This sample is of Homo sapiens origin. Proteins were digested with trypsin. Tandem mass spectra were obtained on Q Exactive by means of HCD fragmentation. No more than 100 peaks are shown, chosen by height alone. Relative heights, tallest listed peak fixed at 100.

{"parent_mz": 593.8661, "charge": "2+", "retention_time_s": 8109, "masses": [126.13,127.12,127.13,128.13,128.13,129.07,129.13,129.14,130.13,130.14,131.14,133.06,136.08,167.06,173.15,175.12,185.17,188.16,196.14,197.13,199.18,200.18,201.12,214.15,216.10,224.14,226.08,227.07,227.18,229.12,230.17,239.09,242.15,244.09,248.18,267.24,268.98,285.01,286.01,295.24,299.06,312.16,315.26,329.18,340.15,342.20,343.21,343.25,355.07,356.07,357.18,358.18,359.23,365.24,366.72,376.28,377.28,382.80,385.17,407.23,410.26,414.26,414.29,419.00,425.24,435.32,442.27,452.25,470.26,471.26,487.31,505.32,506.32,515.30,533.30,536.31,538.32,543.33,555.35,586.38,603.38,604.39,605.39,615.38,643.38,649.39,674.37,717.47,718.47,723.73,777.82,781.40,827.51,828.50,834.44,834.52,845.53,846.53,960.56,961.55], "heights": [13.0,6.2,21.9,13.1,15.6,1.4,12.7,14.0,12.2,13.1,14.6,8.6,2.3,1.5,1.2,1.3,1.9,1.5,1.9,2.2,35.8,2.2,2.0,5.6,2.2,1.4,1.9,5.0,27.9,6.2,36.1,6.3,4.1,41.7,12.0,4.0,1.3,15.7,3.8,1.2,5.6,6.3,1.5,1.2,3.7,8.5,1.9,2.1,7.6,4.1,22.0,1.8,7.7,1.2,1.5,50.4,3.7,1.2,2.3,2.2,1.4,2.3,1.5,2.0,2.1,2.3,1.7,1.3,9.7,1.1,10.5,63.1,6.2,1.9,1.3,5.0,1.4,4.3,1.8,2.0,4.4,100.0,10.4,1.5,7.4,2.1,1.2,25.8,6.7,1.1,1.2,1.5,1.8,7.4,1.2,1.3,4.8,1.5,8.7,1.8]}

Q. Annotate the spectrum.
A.
ion	m/z
y3	604.39
y2	505.32
y1	376.28
internal DQ	244.09
whole tag	230.17
a2	199.18
b2	227.18
y4	717.47
internal LDQ	357.18
tag reporter	127.13
tag reporter	128.13
tag reporter	131.14
tag reporter	129.14
tag reporter	130.14
tag reporter	128.13
tag reporter	126.13
tag reporter	129.13
tag reporter	130.13
y2-H2O	487.31
y3 13C	605.39
b4	470.26
y6	960.56
b3	342.20
y5-NH3	828.50
y4 13C	718.47
internal LD	229.12
tag reporter	127.12
y2 13C	506.32
internal QI-CO	214.15
y5	845.53
internal QI	242.15
y1 13C	377.28
y5-H2O++	414.26
internal DQ-CO	216.10
a2 13C	200.18
y3-H2O	586.38
internal LD-CO	201.12
b3 13C	343.21
y6 13C	961.55
internal LDQ 13C	358.18
y5-H2O	827.51
a4	442.27
y5 13C	846.53
b4-H2O	452.25
b4 13C	471.26

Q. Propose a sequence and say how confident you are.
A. LLDQIVEK(tmt)
Match confidence: 99%

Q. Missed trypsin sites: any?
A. None present.

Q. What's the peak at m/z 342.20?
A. The identity of the m/z 342.20 peak is b3: the first 3 residues (LLD), charge 1+.

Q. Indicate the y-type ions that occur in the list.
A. y1, y2, y3, y4, y5 and y6.

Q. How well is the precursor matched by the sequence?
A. Theoretical m/z 593.8659; mass error +0.4 ppm.